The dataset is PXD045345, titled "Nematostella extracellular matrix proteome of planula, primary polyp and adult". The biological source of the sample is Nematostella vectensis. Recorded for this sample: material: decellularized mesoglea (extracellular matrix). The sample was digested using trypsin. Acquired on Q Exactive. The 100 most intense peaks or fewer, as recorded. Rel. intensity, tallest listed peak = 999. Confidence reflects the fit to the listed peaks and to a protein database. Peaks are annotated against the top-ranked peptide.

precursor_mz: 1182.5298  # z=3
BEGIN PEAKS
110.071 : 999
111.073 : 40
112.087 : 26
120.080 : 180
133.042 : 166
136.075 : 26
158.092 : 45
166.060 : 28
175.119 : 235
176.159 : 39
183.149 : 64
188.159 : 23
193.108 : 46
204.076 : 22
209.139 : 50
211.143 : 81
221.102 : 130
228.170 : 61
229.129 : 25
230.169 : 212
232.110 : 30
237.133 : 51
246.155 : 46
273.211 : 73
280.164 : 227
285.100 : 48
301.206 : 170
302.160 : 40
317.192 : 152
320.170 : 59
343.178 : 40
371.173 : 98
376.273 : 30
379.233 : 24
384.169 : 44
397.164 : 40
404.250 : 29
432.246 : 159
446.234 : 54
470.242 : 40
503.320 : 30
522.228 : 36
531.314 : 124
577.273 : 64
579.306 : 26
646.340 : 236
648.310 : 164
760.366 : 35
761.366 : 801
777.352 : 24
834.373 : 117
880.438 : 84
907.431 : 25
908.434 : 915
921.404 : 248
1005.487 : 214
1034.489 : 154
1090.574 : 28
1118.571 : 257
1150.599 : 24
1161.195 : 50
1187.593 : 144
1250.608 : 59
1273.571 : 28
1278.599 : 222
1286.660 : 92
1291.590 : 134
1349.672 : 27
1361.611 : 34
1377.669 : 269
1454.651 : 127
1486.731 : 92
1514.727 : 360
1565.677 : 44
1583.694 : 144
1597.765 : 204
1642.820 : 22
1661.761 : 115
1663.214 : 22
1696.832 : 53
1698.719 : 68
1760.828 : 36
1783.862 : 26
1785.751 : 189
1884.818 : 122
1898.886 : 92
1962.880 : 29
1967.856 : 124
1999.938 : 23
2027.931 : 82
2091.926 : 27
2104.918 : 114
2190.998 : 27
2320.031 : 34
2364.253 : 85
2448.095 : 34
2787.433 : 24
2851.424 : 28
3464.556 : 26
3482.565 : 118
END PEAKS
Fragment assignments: 175.119 y1 | 246.155 y2 | 317.192 y3 | 446.234 y4 | 577.273 y5 | 648.310 y6 | 777.352 y7 | 834.373 y8 | 921.404 y9 | 1034.489 y10 | 1291.590 y12 | 1454.651 y13 | 1583.694 y14 | 1698.719 y15 | 1785.751 y16 | 1884.818 y17 | 301.206 b1 | 432.246 b2 | 531.314 b3 | 646.340 b4 | 761.366 b5 | 908.434 b6 | 1005.487 b7 | 1118.571 b8 | 1278.599 b9 | 1377.669 b10 | 1514.727 b11 | 1661.761 b12 | 1760.828 b13 | 1962.880 b15 | 2091.926 b16 | 158.092 y1-NH3 | 229.129 y2-NH3 | 1273.571 y12-H2O | 1565.677 y14-H2O | 1967.856 y18-CH4SO | 2104.918 y19-CH4SO | 1597.765 b12-CH4SO | 1696.832 b13-CH4SO | 1783.862 b14-CH4SO | 1898.886 b15-CH4SO | 2027.931 b16-CH4SO | 2190.998 b17-CH4SO | 2320.031 b18-CH4SO | 2448.095 b19-CH4SO | 273.211 a1 | 404.250 a2 | 503.320 a3 | 880.438 a6 | 1090.574 a8 | 1250.608 a9 | 1349.672 a10 | 1486.731 a11 | 1161.195 parent-CH4SO+++ | 183.149 internal-PL-CO | 209.139 internal-VH-CO | 211.143 internal-PL | 237.133 internal-VH | 285.100 internal-HM[Oxidation] | 371.173 internal-PLC[Carbamidomethyl] | 384.169 internal-VHM[Oxidation] | 397.164 internal-C[Carbamidomethyl]VH | 470.242 internal-PLC[Carbamidomethyl]V | 110.071 immonium H | 112.087 immonium R-NH3 | 120.080 immonium F | 133.042 immonium C(cam) | 136.075 immonium Y | 230.169 intact tag | 111.073 immonium H M+1
Top hit: [TMT6plex]-AMVDDFPLC[Carbamidomethyl]VHM[Oxidation]VSDEYEQLSGEAMEAAR
Chance of being right: 99%
Modifications: a TMT 6/10/11-plex tag on the N-terminus, carbamidomethylation on C9 and oxidation on M12 | Elemental formula: C147[13C]4H234N37[15N]O52S4 | Calculated mass: 3544.5822 Da | Precursor error: -4.1 ppm | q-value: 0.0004 | Protein: 60S ribosomal protein L10 (NEMVEDRAFT_v1g178746, A7RJH6) | Position in protein: 41-69 | Protein's organism: Nematostella vectensis